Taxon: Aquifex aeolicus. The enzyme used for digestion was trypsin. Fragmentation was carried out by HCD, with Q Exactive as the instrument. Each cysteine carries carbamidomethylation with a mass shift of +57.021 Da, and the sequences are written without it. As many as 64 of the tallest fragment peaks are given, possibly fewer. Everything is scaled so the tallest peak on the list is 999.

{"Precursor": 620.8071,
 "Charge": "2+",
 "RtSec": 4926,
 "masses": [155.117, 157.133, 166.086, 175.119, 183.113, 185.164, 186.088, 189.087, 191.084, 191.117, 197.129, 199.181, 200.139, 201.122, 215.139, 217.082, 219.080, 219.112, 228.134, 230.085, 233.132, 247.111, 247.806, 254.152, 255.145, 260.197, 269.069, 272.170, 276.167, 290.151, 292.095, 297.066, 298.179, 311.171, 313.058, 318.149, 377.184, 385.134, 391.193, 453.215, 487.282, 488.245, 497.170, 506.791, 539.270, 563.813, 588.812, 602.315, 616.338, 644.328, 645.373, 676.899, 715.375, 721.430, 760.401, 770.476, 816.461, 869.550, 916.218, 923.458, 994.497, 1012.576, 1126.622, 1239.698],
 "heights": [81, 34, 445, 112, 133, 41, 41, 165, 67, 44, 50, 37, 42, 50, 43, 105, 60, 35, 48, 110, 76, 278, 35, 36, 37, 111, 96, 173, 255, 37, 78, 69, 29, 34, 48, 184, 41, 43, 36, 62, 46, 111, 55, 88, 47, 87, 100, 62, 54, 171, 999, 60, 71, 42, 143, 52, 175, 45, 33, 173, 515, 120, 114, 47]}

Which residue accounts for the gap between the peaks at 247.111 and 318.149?
The spacing of 71.038 matches alanine (A), whose residue mass is 71.037.

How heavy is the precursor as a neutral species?
1239.600 Da, obtained as 2 × (m/z − 1.00728).

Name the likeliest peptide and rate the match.
VM[+15.9949]AYDPYIPR - 99%

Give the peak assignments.
175.119 = y1, 183.113 = b2-CH4SO, 247.111 = b2, 254.152 = b3-CH4SO, 255.145 = y2-NH3, 272.170 = y2, 290.151 = a3, 318.149 = b3, 497.170 = internal M[+15.9949]AYD, 645.373 = y5, 760.401 = y6, 923.458 = y7, 994.497 = y8
Probable co-eluting peptide: SESGM[+15.9949]IINPVTVKPDTR/3 at m/z 620.66, with 217.082 = b2, 276.167 = y2, 391.193 = y3, 488.245 = y4, 616.338 = y5, 816.461 = y7, 1012.576 = y9, 1126.622 = y10, 1239.698 = y11